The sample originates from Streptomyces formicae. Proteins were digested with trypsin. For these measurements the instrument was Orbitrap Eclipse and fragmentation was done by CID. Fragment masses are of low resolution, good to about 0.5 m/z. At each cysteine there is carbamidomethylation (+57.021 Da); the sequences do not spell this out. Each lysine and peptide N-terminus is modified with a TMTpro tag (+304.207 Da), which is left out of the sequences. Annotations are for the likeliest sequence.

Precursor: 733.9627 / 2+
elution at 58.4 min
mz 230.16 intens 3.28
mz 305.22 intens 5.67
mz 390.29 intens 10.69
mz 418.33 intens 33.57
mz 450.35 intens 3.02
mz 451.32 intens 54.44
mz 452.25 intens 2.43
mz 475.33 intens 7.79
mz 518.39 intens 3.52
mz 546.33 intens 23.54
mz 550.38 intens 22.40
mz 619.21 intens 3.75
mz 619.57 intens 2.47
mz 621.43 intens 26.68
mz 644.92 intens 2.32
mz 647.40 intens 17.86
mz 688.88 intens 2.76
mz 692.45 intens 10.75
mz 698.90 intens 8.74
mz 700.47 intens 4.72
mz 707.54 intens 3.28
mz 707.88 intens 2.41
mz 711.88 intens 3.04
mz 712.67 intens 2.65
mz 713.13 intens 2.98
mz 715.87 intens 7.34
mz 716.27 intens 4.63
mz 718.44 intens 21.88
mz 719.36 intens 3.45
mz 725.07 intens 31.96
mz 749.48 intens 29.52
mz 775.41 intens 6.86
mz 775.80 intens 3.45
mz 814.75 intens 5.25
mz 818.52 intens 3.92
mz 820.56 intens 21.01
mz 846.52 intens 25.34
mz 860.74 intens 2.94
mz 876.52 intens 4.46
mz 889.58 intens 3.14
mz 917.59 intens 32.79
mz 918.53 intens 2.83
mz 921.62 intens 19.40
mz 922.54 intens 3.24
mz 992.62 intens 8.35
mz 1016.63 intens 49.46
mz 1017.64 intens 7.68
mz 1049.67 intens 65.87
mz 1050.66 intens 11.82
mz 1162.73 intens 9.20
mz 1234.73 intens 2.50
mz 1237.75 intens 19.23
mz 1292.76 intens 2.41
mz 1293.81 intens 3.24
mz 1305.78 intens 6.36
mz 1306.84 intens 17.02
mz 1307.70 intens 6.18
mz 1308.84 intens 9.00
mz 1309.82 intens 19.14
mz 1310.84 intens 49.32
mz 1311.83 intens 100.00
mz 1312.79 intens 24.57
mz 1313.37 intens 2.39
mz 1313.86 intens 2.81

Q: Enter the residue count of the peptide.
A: Residue count: 10.

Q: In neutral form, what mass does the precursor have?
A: 1465.911 Da. Working: subtract the proton mass 1.00728 from the m/z, then multiply by 2.

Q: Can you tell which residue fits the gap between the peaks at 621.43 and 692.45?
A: The separation is 71.02, consistent with alanine (A) at residue mass 71.04.

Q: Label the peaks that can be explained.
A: 390.29 is a1; 418.33 is b1; 451.32 is y1; 452.25 is y1 M+1; 475.33 is b2; 518.39 is a3; 546.33 is b3; 550.38 is y2; 621.43 is y3; 647.40 is b4; 692.45 is y4; 700.47 is b5-H2O; 718.44 is b5; 719.36 is b5 M+1; 725.07 is prec-H2O++; 749.48 is y5; 775.41 is b6; 818.52 is a7; 820.56 is y6; 846.52 is b7; 889.58 is a8; 917.59 is b8; 918.53 is b8 M+1; 921.62 is y7; 922.54 is y7 M+1; 992.62 is y8; 1016.63 is b9; 1017.64 is b9 M+1; 1049.67 is y9; 1050.66 is y9 M+1

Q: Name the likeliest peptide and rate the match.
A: IGATAGAAVK - very strong

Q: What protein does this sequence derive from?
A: Aldehyde dehydrogenase family protein (J4032_24365, A0ABY3WNH9), residues 231 to 240; it is shared, with other genes numbering 1.

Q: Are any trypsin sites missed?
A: Count: 0.